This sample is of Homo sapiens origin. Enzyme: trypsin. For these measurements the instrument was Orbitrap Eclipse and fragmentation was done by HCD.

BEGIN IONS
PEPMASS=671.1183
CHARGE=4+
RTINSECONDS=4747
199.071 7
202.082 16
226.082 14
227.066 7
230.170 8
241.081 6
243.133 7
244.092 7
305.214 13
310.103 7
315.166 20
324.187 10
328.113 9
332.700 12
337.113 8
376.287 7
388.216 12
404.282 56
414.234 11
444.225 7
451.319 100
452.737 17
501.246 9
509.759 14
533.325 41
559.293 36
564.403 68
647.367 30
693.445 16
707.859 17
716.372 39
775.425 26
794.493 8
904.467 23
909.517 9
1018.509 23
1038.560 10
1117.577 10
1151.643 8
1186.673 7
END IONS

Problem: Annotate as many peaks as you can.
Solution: 451.319 -> y(1); 564.403 -> y(2); 693.445 -> y(3); 794.493 -> y(4); 909.517 -> y(5); 1038.560 -> y(6); 1151.643 -> y(7); 404.282 -> b(1); 533.325 -> b(2); 647.367 -> b(3); 775.425 -> b(4); 904.467 -> b(5); 1018.509 -> b(6); 1117.577 -> b(7); 376.287 -> a(1); 202.082 -> int. SN; 226.082 -> int. EN-H2O; 243.133 -> int. IE; 244.092 -> int. EN; 315.166 -> int. SNL; 414.234 -> int. VSNL; 305.214 -> tag ion

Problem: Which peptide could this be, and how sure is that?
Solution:
1. [+304.2071]-VENQENVSNLVIEDTELK[+304.2071] | confident

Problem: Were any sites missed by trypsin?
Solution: Zero missed sites.